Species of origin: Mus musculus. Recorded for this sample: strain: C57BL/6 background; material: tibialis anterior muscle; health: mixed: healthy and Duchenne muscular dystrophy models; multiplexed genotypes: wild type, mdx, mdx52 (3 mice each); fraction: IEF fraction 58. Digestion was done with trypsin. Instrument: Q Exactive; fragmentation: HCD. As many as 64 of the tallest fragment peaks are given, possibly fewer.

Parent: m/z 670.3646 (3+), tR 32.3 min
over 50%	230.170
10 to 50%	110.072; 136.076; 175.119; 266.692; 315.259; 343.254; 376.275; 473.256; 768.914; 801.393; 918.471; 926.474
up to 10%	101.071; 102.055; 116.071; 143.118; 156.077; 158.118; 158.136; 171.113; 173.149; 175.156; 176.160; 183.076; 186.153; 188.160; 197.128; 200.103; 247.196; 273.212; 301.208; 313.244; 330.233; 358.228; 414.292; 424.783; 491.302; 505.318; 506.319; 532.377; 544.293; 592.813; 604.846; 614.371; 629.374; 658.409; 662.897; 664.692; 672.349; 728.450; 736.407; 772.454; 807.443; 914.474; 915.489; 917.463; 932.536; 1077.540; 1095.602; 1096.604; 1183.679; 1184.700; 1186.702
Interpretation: (tmt)-QDAQELYE(me)AGEK(tmt)R
Conf.: moderate, 65%
Runners-up: (tmt)-QDAQELYEAGE(me)K(tmt)R (very weak, 25%)
Taxon: Mus musculus
Peak annotations (best match): imm(Q) = 101.071, imm(E) = 102.055, imm(Y) = 136.076, y_1 = 175.119, intact tag = 230.170, y_2++ = 266.692, a_1 = 330.233, b_1 = 358.228, b_2 = 473.256, y_2 = 532.377, b_3 = 544.293, y_8++ = 604.846, prec-NH3+++ = 664.692, b_4 = 672.349, y_11++ = 768.914, y_5-NH3 = 772.454, b_5 = 801.393, b_6 = 914.474, y_6 = 932.536, b_7 = 1077.540, y_7 = 1095.602, y_7 13C = 1096.604